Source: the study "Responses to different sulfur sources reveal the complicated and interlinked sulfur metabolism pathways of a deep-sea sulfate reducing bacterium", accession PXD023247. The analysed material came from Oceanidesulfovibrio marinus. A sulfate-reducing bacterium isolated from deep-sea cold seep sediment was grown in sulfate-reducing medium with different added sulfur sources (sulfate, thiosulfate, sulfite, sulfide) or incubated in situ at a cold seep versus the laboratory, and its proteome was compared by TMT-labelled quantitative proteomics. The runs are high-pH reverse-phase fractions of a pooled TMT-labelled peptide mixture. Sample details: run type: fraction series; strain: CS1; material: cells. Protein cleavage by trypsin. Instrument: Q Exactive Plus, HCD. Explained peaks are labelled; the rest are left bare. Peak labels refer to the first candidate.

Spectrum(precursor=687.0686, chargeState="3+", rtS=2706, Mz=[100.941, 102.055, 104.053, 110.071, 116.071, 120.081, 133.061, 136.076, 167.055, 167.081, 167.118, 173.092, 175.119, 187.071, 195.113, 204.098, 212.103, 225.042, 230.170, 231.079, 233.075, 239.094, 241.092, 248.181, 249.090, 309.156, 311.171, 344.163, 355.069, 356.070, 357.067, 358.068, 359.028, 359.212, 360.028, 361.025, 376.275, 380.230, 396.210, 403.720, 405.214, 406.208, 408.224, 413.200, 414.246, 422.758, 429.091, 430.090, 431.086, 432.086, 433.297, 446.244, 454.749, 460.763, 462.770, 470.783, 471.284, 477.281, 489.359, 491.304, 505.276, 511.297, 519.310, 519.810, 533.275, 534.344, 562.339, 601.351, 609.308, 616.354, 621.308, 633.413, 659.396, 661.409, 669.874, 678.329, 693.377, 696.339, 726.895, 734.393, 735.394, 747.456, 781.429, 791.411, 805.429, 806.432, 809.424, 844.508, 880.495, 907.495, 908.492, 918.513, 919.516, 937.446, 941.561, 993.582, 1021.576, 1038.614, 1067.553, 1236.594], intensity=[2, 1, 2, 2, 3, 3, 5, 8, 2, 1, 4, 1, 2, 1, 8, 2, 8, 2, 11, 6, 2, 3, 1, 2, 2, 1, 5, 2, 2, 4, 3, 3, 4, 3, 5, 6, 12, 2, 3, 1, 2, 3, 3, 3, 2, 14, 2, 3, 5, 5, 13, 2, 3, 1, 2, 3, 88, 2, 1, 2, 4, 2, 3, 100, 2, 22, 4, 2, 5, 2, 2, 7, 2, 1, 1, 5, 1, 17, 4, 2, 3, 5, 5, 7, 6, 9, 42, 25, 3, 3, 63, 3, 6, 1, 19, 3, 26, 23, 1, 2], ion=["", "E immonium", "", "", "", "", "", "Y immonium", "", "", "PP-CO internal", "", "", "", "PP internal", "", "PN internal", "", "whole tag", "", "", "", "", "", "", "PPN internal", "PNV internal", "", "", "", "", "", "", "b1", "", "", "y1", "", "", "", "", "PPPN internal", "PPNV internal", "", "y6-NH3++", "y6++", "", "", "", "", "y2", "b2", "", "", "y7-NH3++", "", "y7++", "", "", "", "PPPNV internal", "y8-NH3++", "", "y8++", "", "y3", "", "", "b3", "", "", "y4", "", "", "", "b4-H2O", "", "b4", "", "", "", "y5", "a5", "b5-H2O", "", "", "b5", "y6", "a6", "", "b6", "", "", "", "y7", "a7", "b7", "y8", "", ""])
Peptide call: (+229.16)-ESYSIVIPPPNVTGK(+229.16) - 99%
Elemental formula: C89[13C]8H157N19[15N]2O27
Theoretical neutral mass: 2058.1767 Da
Intensity explained: 76%
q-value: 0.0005
Source protein: Valine--tRNA ligase (valS, A0ABX6NJ08)
Position in protein: 38-52
Taxon: Oceanidesulfovibrio marinus
Neutral mass: 2058.184 Da